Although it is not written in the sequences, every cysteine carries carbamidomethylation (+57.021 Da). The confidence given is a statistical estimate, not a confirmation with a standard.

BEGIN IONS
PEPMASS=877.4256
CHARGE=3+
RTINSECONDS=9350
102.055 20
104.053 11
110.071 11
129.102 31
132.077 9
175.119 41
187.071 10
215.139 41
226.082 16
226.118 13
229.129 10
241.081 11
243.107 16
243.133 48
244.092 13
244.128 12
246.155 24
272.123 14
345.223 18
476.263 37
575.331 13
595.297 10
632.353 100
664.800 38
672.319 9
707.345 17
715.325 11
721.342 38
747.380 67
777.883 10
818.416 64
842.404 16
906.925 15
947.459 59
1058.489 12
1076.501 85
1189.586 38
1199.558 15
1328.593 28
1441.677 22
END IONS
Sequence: IENQEGVDKADEIIEEADGVMVAR (prob. 99%)
PTMs: none; Monoisotopic mass: 2629.2541 Da; Share of listed intensity explained: 90%; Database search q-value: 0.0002; Protein's organism: Brugia malayi
Assignments: 102.06 -> E immonium | 104.05 -> M immonium | 175.12 -> y1 | 187.07 -> internal EG | 215.14 -> a2 | 226.08 -> internal EN-H2O | 229.13 -> y2-NH3 | 243.11 -> internal NQ | 243.13 -> b2 | 244.09 -> internal EN | 244.13 -> internal DK | 246.16 -> y2 | 272.12 -> internal GVD | 345.22 -> y3 | 476.26 -> y4 | 575.33 -> y5 | 595.30 -> y11²⁺ | 632.35 -> y6 | 664.80 -> b12²⁺ | 721.34 -> b13²⁺ | 747.38 -> y7 | 777.88 -> b14²⁺ | 818.42 -> y8 | 842.40 -> b15²⁺ | 906.93 -> b16²⁺ | 947.46 -> y9 | 1058.49 -> y10-H2O | 1076.50 -> y10 | 1189.59 -> y11 | 1199.56 -> b11 | 1328.59 -> b12 | 1441.68 -> b13

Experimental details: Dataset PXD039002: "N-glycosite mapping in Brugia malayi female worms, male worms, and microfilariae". Derived from Brugia malayi. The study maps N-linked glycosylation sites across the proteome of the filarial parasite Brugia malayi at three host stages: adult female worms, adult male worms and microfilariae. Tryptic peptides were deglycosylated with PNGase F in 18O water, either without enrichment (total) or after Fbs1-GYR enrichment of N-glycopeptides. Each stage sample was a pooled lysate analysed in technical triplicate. The sample: material: whole worms; time: adult male; treatment: PNGase F deglycosylation in 18O water; extract: total tryptic peptides (no enrichment). Digest: trypsin. Instrument = Q Exactive.